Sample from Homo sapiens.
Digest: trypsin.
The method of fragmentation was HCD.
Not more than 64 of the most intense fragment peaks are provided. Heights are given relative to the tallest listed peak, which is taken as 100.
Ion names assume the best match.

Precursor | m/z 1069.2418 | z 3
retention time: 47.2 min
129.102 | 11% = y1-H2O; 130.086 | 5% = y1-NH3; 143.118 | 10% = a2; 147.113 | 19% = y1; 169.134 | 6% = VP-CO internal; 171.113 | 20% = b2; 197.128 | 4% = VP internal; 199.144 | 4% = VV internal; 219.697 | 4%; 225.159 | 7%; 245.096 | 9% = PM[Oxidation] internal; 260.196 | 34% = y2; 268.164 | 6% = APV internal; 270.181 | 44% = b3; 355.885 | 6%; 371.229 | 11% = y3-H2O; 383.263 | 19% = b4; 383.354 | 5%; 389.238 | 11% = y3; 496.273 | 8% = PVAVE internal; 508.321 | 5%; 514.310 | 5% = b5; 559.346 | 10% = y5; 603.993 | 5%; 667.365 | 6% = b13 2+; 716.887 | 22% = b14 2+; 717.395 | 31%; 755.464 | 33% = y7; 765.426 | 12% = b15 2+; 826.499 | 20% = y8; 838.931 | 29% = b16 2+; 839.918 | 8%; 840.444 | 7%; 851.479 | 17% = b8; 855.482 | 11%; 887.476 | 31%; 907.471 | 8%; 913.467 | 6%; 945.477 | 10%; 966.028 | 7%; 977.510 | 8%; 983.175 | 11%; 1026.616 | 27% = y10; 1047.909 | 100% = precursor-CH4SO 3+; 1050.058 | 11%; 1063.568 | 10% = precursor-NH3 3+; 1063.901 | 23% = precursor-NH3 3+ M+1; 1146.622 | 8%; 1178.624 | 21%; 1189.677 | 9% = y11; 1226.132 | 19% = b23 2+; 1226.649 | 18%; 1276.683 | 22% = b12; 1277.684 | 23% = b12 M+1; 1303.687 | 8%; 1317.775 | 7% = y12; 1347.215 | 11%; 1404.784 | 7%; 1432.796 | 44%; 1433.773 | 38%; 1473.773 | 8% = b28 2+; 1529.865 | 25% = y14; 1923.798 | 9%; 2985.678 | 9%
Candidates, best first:
* AVVLMSHLGRPDGVPM[Oxidation]PDKYSLAPVAVELK, secure
Theoretical neutral mass: 3204.7039 Da; Error: -0.1 ppm; Bond coverage: 19 of 29; Protein: Phosphoglycerate kinase 2 (PGK2, P07205); Residues: 57-86; Species: Homo sapiens; Residues the ladder does not order: A1-V2, S6-L8, G9-D12, P17-D18, S21-L22, P24-V25, A26-V27